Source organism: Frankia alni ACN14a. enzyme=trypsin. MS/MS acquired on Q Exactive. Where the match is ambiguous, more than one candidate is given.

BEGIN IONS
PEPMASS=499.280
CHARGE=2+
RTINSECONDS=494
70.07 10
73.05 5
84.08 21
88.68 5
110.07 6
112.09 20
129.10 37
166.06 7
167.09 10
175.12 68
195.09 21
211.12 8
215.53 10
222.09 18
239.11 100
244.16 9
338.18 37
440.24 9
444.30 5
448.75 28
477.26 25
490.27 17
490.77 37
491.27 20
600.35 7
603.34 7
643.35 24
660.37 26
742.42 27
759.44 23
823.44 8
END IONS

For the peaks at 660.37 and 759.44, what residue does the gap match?
The two peaks differ by 99.07; this matches valine (V), residue mass 99.07.

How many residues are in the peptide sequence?
Residue count: 8.

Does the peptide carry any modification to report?
No, none to report.

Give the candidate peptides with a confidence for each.
THVSELRR 0.99

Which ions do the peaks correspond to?
175.12 -> y1, 444.30 -> y3, 660.37 -> y5, 759.44 -> y6, 448.75 -> y7++, 239.11 -> b2, 338.18 -> b3, 823.44 -> b7, 643.35 -> y5-NH3, 742.42 -> y6-NH3, 440.24 -> y7-NH3++, 211.12 -> a2, 490.27 -> parent-H2O++, 490.77 -> parent-NH3++, 110.07 -> imm. H, 112.09 -> imm. R-NH3

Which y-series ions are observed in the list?
y1, y3, y5, y6 and y7.